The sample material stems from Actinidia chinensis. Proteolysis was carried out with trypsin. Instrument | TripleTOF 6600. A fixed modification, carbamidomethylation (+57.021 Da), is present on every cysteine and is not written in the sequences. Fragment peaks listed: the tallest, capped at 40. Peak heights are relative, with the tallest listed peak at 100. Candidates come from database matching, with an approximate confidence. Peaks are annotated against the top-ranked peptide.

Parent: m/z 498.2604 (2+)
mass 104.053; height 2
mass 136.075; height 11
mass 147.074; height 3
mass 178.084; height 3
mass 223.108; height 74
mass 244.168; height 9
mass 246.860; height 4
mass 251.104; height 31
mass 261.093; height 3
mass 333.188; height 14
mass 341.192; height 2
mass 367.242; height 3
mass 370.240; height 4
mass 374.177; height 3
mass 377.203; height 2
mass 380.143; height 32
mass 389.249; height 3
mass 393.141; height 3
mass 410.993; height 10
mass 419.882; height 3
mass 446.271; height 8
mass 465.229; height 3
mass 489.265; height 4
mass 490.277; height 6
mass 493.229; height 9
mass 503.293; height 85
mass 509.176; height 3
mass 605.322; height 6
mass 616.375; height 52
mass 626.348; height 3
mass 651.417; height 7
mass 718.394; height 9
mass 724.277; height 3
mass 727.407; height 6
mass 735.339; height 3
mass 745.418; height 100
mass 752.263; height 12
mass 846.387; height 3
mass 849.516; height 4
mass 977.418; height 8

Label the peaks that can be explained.
333.188 (y3 +ASR) | 446.271 (y4 +L) | 503.293 (y5 +G) | 616.375 (y6 +L) | 745.418 (y7 +E) | 251.104 (b2 +SY) | 380.143 (b3 +E) | 493.229 (b4 +L) | 727.407 (y7-H2O) | 223.108 (a2) | 136.075 (imm. Y)

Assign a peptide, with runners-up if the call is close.
SYELGLASR
Posterior probability: 0.99
Runners-up: none

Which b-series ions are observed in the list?
b2, b3 and b4.

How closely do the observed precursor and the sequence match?
Theoretical m/z = 498.2615, thus error = -2.1 ppm.

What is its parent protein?
Malic enzyme (CEY00_Acc29120, A0A2R6PJ19), residues 557 to 565; the same sequence is also encoded elsewhere (other genes: 1).